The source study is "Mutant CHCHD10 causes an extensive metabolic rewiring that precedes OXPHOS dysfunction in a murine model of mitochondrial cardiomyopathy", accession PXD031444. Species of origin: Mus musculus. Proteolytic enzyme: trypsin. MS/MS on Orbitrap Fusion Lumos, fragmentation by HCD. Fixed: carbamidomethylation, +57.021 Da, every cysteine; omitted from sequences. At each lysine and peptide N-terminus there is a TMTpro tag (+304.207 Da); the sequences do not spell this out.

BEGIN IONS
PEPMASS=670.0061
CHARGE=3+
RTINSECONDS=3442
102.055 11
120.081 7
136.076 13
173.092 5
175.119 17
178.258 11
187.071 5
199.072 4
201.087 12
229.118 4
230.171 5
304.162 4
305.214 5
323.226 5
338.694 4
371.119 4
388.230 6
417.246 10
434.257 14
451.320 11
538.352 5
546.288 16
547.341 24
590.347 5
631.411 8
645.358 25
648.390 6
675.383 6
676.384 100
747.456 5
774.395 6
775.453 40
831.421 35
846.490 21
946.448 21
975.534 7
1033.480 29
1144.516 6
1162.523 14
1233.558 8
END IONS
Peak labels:
175.119	y1
304.162	y2
417.246	y3
546.288	y4
645.358	y5
774.395	y6
831.421	y7
946.448	y8
1033.480	y9
1162.523	y10
1233.558	y11
434.257	b1
547.341	b2
676.384	b3
775.453	b4
846.490	b5
975.534	b6
1144.516	y10-H2O
648.390	a3
747.456	a4
173.092	int. AE-CO
187.071	int. GQ(deam)
201.087	int. AE
229.118	int. EV
102.055	Imm-E
305.214	intact tag
Possible peptides:
1. ELEVAESDGQ(deam)VELER (prob. 99%)
Mods: deamidation on Q10
Monoisotopic mass: 2006.9969 Da
Mass error: -0.2 ppm
Matched intensity: 83%
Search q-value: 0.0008
Source protein: Hsp90 co-chaperone Cdc37 (Cdc37, Q61081)
Organism: Mus musculus
Observed mass: 2006.996 Da
Stretches of unproven order: none